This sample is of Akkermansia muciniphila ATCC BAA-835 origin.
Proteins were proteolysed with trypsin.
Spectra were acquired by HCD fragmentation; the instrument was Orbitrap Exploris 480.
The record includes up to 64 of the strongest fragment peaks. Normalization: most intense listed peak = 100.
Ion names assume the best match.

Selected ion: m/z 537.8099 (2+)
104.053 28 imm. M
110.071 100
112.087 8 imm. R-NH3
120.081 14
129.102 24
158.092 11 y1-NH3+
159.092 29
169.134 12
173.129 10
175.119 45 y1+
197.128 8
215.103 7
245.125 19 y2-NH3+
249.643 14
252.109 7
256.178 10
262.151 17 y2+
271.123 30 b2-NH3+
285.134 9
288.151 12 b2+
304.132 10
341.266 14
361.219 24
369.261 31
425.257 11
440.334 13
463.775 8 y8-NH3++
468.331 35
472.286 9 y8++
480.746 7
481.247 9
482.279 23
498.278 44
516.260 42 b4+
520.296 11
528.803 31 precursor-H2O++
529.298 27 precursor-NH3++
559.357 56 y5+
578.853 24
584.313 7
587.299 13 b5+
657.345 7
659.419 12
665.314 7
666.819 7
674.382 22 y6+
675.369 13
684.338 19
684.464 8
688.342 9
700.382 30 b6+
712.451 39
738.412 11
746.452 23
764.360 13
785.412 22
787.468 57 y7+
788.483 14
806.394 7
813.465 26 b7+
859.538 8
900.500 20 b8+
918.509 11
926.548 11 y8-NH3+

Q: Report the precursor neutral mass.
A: Evaluating 2 × (m/z − 1.00728) gives 1073.605 Da.

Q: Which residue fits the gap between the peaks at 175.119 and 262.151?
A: Between the peaks lies a gap of 87.032, matching serine (S), for which the residue mass is 87.032.

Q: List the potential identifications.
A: MRLDALLSR
Chance of being right: 0.99

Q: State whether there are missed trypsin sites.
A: The chain stayed uncut after R2, which makes 1.

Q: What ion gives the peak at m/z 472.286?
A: m/z 472.286 is due to y8++, that is, the last 8 residues (RLDALLSR), charge 2+.

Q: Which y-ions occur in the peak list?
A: y1, y2, y5, y6, y7 and y8.